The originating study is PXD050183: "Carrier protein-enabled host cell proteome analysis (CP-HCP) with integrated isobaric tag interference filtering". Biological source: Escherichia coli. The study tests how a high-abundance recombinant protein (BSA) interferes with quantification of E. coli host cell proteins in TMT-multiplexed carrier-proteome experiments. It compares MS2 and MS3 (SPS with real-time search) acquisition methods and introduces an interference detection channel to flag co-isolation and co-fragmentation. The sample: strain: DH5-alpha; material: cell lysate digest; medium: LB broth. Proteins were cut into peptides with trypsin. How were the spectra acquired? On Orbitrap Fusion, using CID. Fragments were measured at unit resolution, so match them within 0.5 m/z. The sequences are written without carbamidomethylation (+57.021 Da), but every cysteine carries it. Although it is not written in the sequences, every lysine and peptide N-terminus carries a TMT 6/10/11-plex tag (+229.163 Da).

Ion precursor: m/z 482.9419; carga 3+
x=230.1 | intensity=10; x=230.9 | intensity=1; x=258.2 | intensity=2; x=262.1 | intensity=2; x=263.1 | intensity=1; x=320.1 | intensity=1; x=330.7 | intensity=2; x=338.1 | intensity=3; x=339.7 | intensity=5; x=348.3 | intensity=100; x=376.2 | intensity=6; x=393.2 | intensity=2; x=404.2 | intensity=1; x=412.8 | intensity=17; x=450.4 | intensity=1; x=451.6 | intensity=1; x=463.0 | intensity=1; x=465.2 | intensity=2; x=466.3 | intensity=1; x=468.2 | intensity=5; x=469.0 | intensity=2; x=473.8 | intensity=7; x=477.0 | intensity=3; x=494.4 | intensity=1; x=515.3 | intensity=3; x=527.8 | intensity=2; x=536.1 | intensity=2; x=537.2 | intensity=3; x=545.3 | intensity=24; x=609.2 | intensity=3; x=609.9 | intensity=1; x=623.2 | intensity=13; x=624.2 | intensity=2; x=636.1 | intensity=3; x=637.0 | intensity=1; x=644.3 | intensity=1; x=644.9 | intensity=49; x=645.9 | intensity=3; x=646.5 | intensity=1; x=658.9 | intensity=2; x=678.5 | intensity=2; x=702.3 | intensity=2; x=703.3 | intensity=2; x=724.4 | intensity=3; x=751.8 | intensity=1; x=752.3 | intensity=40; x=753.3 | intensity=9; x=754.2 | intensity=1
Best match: YTEEYRK
Certainty: almost certain, 99%
Other contenders: none close
Precursor error: +8.2 ppm
Bonds covered: 3 of 6
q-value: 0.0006
Protein match: NADPH:quinone oxidoreductase MdaB (mdaB, P0AEY7)
Taxon: Escherichia coli
Residues the ladder does not order: Y1-E3, Y5-R6
Matched peaks:
  348.3 y3²⁺
  376.2 y1
  412.8 y4²⁺
  515.3 y2-NH3
  536.1 b6²⁺
  623.2 b3
  624.2 b3 13C
  752.3 b4
  753.3 b4 13C